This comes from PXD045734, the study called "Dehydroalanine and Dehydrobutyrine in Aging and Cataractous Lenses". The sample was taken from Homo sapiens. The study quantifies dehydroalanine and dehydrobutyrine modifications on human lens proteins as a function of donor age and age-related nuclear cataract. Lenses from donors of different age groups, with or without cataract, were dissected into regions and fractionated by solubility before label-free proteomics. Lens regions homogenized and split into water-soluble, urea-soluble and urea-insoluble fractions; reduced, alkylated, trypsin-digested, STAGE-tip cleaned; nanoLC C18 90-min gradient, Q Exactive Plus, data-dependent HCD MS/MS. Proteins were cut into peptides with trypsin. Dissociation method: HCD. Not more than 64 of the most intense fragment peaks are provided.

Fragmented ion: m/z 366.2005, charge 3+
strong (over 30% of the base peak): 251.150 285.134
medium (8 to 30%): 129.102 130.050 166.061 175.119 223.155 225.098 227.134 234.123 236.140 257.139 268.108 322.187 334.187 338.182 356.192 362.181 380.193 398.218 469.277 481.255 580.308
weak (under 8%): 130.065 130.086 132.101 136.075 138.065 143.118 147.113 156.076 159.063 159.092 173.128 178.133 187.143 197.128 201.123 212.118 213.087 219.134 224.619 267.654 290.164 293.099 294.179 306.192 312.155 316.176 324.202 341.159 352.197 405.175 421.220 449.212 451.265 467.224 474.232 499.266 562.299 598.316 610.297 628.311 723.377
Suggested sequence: FHLTEIHSL, 0.99
Chemical formula: C51H77N13O14
Calculated mass: 1095.5713 Da
Intensity explained: 63%
From protein: Gamma-crystallin B (CRYGB, P07316)
Location: 117-125
Observed mass: 1095.580 Da
Specificity: one end was not made by the enzyme
Order not shown by the fragments: F1-H2
Explained peaks: 132.101 (y1), 219.134 (y2), 356.192 (y3), 469.277 (y4), 598.316 (y5), 285.134 (b2), 398.218 (b3), 499.266 (b4), 628.311 (b5), 201.123 (y2-H2O), 338.182 (y3-H2O), 451.265 (y4-H2O), 580.308 (y5-H2O), 481.255 (b4-H2O), 610.297 (b5-H2O), 723.377 (b6-H2O), 257.139 (a2), 223.155 (internal HL-CO), 225.098 (internal HS), 251.150 (internal HL), 334.187 (internal HLT-H2O), 352.197 (internal HLT), 362.181 (internal EIH-H2O), 380.193 (internal EIH), 467.224 (internal EIHS)